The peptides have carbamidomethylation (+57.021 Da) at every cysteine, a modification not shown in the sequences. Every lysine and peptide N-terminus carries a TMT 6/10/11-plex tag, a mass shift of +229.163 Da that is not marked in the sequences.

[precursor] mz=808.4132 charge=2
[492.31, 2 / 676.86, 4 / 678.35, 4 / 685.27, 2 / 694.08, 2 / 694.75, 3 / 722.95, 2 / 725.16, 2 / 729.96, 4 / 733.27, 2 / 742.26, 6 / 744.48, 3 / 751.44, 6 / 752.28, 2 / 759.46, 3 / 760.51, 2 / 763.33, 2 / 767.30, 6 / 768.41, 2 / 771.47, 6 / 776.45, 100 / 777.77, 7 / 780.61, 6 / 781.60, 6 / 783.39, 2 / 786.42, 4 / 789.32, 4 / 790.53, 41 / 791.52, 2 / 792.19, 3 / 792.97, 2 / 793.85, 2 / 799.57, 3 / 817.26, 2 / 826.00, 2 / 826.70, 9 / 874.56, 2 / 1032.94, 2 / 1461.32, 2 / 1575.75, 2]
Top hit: no reliable match
Precursor neutral mass: 1614.812 Da

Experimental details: Taxonomy: Saccharomyces cerevisiae. Reduction (TCEP), alkylation (iodoacetamide), chloroform-methanol cleanup, trypsin digestion, Sep-Pak desalting, TMT 2-plex labelling, basic-pH C18 fractionation into super-fractions, nano-LC C18 on Orbitrap Fusion/Lumos with CID MS2 ion trap and SPS-HCD MS3 (multinotch). The sample: run type: fraction series; method: TMT 2-plex, multinotch SPS-MS3, Orbitrap Fusion; fraction: super-fraction 7. Fragment m/z values are accurate only to about 0.5.